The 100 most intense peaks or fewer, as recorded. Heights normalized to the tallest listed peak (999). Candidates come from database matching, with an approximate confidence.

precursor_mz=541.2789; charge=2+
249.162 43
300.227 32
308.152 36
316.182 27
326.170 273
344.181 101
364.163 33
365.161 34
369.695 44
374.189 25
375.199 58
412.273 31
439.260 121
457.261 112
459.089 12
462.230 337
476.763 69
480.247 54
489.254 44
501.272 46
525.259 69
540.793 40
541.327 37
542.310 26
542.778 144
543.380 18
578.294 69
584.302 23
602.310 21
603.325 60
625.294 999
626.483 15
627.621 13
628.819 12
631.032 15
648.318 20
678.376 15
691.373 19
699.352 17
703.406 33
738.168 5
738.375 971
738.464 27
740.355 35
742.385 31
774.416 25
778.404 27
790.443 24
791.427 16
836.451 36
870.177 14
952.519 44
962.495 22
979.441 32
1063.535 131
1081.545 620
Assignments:
m/z 316.182: a2
m/z 326.170: b2-H2O
m/z 344.181: b2
m/z 369.695: y6++
m/z 375.199: y3
m/z 439.260: b3-H2O
m/z 457.261: b3
m/z 462.230: y4
m/z 476.763: y7++
m/z 602.310: b4-H2O
m/z 625.294: y5
m/z 738.375: y6
m/z 778.404: b6
m/z 952.519: y7
Ranked matches:
1) EK(+86.04)IYSAER | probable
Calculated monoisotopic mass: 1080.5451 Da
Precursor error: -1.7 ppm
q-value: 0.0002
Observed mass: 1080.543 Da

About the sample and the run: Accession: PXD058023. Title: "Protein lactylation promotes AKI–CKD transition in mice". The origin of the sample is Mus musculus. Conditions of this sample: material: kidney. Enzyme used for proteolysis: trypsin. MS/MS acquired on timsTOF Pro. Note that fragments of known charge are reported as if singly charged.